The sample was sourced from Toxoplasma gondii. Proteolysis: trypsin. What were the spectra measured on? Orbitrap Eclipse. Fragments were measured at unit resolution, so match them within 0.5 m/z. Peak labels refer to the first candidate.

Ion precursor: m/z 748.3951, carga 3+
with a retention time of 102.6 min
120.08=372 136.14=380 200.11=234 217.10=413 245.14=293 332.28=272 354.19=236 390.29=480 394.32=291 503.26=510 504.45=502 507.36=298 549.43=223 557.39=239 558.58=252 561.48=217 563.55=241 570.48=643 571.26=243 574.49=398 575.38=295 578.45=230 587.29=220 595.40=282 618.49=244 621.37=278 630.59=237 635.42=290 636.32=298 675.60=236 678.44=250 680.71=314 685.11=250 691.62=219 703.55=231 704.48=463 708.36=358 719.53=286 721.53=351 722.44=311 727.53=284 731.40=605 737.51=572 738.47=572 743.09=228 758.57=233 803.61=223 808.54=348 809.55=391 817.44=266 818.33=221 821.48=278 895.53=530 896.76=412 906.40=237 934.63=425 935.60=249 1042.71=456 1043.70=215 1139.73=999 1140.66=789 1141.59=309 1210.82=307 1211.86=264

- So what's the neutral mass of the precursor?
  A neutral mass of 2242.163 Da follows from (m/z − 1.00728) × 3.

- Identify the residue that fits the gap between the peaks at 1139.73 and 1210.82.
  Observed 71.09, residue mass 71.04, matched to alanine (A).

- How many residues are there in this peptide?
  It has 20 residues.

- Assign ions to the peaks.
  390.29 is y(3), 503.26 is y(4), 574.49 is y(5), 737.51 is y(6), 808.54 is y(7), 895.53 is y(8), 1042.71 is y(9), 1139.73 is y(10), 570.48 is y(10)++, 1210.82 is y(11), 708.36 is b(6), 821.48 is b(7), 934.63 is b(8), 557.39 is y(5)-NH3, 719.53 is y(6)-H2O, 561.48 is y(10)-H2O++ or b(5)-H2O, 120.08 is immonium F, 136.14 is immonium Y, 935.60 is b(8) M+1, 1043.70 is y(9) M+1, 1140.66 is y(10) M+1, 1211.86 is y(11) M+1

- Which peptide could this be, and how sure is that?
  VSQYTELLVAPFSAYALTNR
Match probability: 99%
Alternative assignments: nothing close

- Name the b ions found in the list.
  b6, b7 and b8.

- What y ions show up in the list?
  y3, y4, y5, y6, y7, y8, y9, y10 and y11.

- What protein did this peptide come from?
  Glutamic acid-rcih protein, putative (TGME49_209880, S8F8N4), residues 4920 to 4939.

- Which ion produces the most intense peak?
  m/z 1139.73, ion y(10), the last 10 residues (PFSAYALTNR), charge 1+.